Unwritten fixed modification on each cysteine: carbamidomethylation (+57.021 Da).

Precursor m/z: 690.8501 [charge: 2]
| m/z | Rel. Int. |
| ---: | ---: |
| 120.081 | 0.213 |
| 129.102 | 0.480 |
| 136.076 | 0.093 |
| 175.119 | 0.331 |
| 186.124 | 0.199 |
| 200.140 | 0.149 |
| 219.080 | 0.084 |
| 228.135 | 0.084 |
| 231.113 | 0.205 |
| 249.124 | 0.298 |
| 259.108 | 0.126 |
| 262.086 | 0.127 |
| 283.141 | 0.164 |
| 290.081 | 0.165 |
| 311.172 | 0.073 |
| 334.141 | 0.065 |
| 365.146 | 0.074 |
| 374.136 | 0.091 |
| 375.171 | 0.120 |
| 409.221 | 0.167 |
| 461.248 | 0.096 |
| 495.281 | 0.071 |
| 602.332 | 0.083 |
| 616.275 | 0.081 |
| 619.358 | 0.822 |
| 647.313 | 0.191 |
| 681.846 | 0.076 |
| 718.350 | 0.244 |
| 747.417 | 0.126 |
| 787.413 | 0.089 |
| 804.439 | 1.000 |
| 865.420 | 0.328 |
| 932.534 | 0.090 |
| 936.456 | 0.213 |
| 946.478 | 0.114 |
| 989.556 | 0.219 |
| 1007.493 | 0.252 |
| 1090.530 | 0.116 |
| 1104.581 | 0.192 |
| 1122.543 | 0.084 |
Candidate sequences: {"EFDGKGQPISFR": "99%"}
Calculated mass: 1379.6834 Da
Bonds covered: 8 of 11
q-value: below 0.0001
Protein match: Glutamate dehydrogenase (gluD, D5RE87)
Protein positions: 393-404
Taxon: Fusobacterium nucleatum
Observed mass: 1379.686 Da
Peaks accounted for:
- y1, 175.12
- y3, 409.22
- y5, 619.36
- y6, 747.42
- y7, 804.44
- y8, 932.53
- y9, 989.56
- y9++, 495.28
- y10, 1104.58
- y5-NH3, 602.33
- y7-NH3, 787.41
- b2-H2O, 259.11
- b3-H2O, 374.14
- b6-H2O, 616.28
- a2, 249.12
- p-H2O++, 681.85
- GK internal, 186.12
- GQP internal, 283.14
- imm F, 120.08

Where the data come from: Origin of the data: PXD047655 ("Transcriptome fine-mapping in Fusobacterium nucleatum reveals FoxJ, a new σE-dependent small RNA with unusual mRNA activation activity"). Organism(s): Fusobacterium nucleatum subsp. nucleatum ATCC 23726. Experimental condition: strain: ATCC 23726; material: cells; genome: NZ_CP028109.1. The protease here was trypsin. MS2 spectra: HCD, acquired on Orbitrap Fusion.